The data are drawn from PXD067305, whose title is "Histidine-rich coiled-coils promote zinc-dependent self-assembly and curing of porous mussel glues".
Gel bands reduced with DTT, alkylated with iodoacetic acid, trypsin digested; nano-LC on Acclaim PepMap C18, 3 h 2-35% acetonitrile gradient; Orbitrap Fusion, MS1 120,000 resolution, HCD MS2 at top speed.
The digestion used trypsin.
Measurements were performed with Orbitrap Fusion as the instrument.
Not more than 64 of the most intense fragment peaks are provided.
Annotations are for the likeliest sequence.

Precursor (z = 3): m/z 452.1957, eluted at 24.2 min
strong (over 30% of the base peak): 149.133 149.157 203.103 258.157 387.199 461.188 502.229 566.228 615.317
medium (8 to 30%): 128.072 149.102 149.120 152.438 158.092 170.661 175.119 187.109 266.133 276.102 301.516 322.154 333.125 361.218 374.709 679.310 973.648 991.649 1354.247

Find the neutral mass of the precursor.
The calculation (m/z − 1.00728) × 3 returns 1353.565 Da.

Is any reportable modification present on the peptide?
Yes, it has oxidation on M3 and oxidation on M10.

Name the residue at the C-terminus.
Residue: arginine (R).

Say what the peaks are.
{"175.119": "y1 +R", "322.154": "y2 +M(+15.99)", "566.228": "y4 +DE", "679.310": "y5 +L", "333.125": "b3 +NAM(+15.99)", "461.188": "b4 +Q", "258.157": "y2-CH4SO", "387.199": "y3-CH4SO", "502.229": "y4-CH4SO", "615.317": "y5-CH4SO", "158.092": "a2"}

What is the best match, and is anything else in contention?
NAM(+15.99)QSQLDEM(+15.99)R - 99%

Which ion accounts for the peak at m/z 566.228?
What appears at m/z 566.228 is y4, namely the last 4 residues (DEMR), charge 1+.

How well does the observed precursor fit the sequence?
Calculated m/z: 452.1957; error: 0.0 ppm.

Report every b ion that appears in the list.
b3 and b4.

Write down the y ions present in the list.
y1, y2, y4 and y5.